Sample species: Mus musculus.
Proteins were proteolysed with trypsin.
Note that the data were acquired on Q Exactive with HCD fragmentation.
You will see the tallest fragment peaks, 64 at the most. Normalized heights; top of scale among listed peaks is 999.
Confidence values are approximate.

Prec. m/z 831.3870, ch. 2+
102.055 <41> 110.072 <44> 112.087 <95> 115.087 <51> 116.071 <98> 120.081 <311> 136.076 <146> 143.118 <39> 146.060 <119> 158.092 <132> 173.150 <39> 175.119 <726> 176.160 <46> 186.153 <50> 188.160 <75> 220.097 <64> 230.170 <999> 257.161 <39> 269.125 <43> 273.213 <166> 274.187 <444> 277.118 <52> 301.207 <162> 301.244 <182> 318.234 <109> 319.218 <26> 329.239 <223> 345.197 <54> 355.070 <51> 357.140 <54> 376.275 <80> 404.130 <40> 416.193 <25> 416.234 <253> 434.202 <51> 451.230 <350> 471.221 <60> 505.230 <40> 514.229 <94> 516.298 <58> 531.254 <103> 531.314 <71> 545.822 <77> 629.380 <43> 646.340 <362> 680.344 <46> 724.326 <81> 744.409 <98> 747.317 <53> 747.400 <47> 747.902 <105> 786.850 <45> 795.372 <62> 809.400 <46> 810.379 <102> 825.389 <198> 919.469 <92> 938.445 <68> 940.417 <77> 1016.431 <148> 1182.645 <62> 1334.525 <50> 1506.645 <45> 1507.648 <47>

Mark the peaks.
immonium E = 102.055, immonium R-NH3 = 112.087, immonium F = 120.081, immonium Y = 136.076, y1-NH3 = 158.092, y1 = 175.119, tag ion = 230.170, a1 = 301.244, b1 = 329.239, y3-NH3 = 434.202, y3 = 451.230, b2 = 531.314, b3 = 646.340, y6 = 724.326, b4 = 809.400, b5 = 938.445, y8 = 1016.431

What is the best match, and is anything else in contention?
[+229.1629]-VW[+15.9949]DYETGDFER
Reliability: 90%

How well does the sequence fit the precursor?
The computed m/z is 831.3859; the error is therefore +1.3 ppm.

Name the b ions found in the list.
b1, b2, b3, b4 and b5.